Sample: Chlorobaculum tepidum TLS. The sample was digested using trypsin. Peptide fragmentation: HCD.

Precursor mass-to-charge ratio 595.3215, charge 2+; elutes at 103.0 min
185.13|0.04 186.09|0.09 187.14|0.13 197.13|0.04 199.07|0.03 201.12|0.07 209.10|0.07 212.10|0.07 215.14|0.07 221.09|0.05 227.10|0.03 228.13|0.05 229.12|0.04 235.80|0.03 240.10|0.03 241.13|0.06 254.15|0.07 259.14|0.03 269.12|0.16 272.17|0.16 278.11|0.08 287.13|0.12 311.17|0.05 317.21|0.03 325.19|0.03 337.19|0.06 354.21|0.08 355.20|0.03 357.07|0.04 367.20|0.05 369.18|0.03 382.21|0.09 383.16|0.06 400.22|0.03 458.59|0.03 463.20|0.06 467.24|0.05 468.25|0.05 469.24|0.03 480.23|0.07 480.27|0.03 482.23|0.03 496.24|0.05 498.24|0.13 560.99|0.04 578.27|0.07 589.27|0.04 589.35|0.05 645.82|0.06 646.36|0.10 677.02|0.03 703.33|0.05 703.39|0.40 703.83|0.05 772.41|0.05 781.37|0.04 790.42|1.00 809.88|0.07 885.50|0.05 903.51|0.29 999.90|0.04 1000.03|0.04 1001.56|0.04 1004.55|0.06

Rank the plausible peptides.
GGATLSGGGLMLR 99%

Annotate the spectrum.
790.42	y8
703.39	y7
903.51	y9
269.12	b4-H2O
187.14	int TL-CO
287.13	b4
186.09	b3
382.21	b5-H2O
201.12	int LS
215.14	int TL
1004.55	y10
228.13	int GGL
772.41	y8-H2O
885.50	y9-H2O
589.35	y5
197.13	int TL-H2O
400.22	b5
469.24	b6-H2O
259.14	a4

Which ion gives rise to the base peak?
Ion: y8. m/z: 790.42. Corresponds to the last 8 residues (SGGGLMLR), charge 1+.

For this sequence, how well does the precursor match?
We calculate m/z 595.3215, so the error is 0.0 ppm.